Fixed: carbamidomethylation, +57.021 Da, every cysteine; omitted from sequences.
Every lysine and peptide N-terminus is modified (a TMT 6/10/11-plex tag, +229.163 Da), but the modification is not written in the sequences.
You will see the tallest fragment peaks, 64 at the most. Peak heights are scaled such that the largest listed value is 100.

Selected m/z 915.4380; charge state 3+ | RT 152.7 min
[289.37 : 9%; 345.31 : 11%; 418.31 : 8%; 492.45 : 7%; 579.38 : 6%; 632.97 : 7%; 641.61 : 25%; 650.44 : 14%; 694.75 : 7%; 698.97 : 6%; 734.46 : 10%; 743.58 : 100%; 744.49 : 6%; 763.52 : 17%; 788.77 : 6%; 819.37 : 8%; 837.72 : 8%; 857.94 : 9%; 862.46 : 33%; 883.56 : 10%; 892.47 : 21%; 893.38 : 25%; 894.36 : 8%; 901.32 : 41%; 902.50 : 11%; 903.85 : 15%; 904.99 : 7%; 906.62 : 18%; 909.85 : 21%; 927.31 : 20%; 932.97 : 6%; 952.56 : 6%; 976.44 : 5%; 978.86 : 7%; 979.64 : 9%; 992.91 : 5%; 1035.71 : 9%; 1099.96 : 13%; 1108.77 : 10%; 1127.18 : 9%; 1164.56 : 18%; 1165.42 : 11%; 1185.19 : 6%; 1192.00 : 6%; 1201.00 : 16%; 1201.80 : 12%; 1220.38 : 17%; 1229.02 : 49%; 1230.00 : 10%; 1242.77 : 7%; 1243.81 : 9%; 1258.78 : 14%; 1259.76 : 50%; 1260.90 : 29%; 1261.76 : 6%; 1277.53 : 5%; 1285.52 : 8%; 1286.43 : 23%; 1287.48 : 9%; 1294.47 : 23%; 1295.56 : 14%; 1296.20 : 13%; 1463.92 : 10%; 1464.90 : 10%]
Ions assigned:
y2 +NR 289.37
y3 +E 418.31
y7 901.32
y10 +TQE 1259.76
y11++ +D(na) 698.97
y13++ +LQ 819.37
y15++ +SQ 927.31
y19++ 1127.18
y20++ +F 1201.00
b1 +D 345.31
b2 +F 492.45
b3 +S 579.38
b4 +A 650.44
b5 +L 763.52
b6 +E 892.47
b11++ 743.58
b13++ +TQ 857.94
b16++ +ELL 1035.71
b17++ +Q 1099.96
b18++ +E 1164.56
b19++ +E 1229.02
b20++ +N 1285.52
y10-NH3 1242.77
b11-H2O++ 734.46
y14++ or y7-H2O 883.56
parent-H2O+++ 909.85
y7 13C 902.50
y10 13C 1260.90
Call: DFSALESQLQDTQELLQEENR plus a sodium ion in place of a proton (+21.982 Da), site not determined
Confidence: 0.90
Protein's organism: Mus musculus; Neutral mass: 2743.292 Da

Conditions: The sample originates from Mus musculus. Conditions of this sample: strain: Diversity Outbred; material: heart; mixed in run: 10 mice of ages 6, 12 and 18 months, both sexes. Enzymatic digestion was performed using trypsin. Data were collected with CID fragmentation on Orbitrap Fusion. The fragment scans are low resolution (about ±0.5 m/z).